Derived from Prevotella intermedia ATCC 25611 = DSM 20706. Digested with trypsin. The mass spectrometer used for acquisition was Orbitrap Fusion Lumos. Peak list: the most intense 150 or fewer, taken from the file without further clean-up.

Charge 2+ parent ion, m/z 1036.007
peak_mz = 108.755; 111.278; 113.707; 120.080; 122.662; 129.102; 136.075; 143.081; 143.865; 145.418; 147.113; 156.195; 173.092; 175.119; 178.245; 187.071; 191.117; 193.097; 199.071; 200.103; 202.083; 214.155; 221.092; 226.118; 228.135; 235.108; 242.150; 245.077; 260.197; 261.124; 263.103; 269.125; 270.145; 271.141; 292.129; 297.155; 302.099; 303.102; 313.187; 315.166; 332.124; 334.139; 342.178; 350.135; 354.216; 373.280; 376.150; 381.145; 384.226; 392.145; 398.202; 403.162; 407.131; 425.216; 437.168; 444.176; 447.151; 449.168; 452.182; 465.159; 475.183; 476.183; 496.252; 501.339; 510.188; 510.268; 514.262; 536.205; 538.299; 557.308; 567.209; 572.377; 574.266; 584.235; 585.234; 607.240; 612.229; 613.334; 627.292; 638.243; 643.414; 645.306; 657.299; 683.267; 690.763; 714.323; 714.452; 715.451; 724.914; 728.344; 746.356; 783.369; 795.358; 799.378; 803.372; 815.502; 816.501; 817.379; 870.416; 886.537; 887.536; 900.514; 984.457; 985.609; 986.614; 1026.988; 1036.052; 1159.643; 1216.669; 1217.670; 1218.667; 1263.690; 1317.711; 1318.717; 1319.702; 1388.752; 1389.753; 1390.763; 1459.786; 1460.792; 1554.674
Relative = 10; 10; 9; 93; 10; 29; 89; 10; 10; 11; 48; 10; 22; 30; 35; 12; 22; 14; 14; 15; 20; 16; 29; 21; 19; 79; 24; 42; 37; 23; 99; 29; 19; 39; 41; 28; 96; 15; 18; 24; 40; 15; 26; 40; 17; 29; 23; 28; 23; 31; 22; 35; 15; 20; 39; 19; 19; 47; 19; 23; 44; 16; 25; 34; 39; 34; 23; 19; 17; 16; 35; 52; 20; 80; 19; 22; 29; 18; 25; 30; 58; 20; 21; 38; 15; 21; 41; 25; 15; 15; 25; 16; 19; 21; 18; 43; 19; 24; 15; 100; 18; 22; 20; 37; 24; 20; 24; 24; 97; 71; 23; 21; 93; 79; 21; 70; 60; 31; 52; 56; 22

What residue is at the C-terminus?
That is lysine (K).

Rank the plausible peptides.
#1 FDEGYAATGC[+71.0371]VATAAAQILK: 0.90

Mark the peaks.
imm(F) = 120.080, y1-H2O = 129.102, imm(Y) = 136.075, AA internal = 143.081, y1 = 147.113, AT internal = 173.092, EG internal = 187.071, GY-CO internal = 193.097, AQ internal = 200.103, QI-CO internal = 214.155, GY internal = 221.092, a2 = 235.108, QI internal = 242.150, DE internal = 245.077, y2 = 260.197, b2 = 263.103, AAQ internal = 271.141, GYA internal = 292.129, DEG internal = 302.099, DEG internal isotope = 303.102, AQI internal = 313.187, ATAA internal = 315.166, EGY-H2O internal = 332.124, AAAQ internal = 342.178, EGY internal = 350.135, y3 = 373.280, AAQI internal = 384.226, b3 = 392.145, b4 = 449.168, DEGY internal = 465.159, y4 = 501.339, y5 = 572.377, a5 = 584.235, a5 isotope = 585.234, b5 = 612.229, y6 = 643.414, b6 = 683.267, y7 = 714.452, y7 isotope = 715.451, y8 = 815.502, y8 isotope = 816.501, y9 = 886.537, y9 isotope = 887.536, y10 = 985.609, y10 isotope = 986.614, y11 = 1159.643, y12 = 1216.669, y12 isotope = 1217.670, y12 2nd isotope = 1218.667, y13 = 1317.711, y13 isotope = 1318.717, y14 = 1388.752, y14 isotope = 1389.753, y14 2nd isotope = 1390.763, y15 = 1459.786, y15 isotope = 1460.792